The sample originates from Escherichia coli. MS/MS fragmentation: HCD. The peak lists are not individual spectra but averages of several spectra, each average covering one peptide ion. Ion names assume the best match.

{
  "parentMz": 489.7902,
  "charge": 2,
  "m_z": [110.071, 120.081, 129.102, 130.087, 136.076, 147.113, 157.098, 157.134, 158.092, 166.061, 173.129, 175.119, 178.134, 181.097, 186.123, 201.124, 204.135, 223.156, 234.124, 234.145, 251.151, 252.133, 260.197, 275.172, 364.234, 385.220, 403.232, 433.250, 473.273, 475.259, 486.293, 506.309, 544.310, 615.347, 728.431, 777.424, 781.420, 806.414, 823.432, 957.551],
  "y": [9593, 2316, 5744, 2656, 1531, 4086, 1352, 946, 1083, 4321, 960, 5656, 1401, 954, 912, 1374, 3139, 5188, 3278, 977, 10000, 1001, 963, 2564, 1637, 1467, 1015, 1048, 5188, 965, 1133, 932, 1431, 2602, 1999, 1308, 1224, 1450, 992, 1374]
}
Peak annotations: {"y1": 147.11, "y2": 204.14, "y3": 275.17, "y5": 473.27, "y6": 544.31, "y7": 615.35, "y8": 728.43, "y9++": 433.25, "b2": 251.15, "b3": 364.23, "b5": 506.31, "y1-H2O": 129.10, "y1-NH3": 130.09, "y2-H2O": 186.12, "a2": 223.16, "H immonium": 110.07}
Possible identities: {"LHIAAPTAGK": 0.99}
Formula: C44H75N13O12
Theoretical neutral mass: 977.5658 Da
Intensity explained: 60%
Species: Escherichia coli
Residues the ladder does not order: P6-T7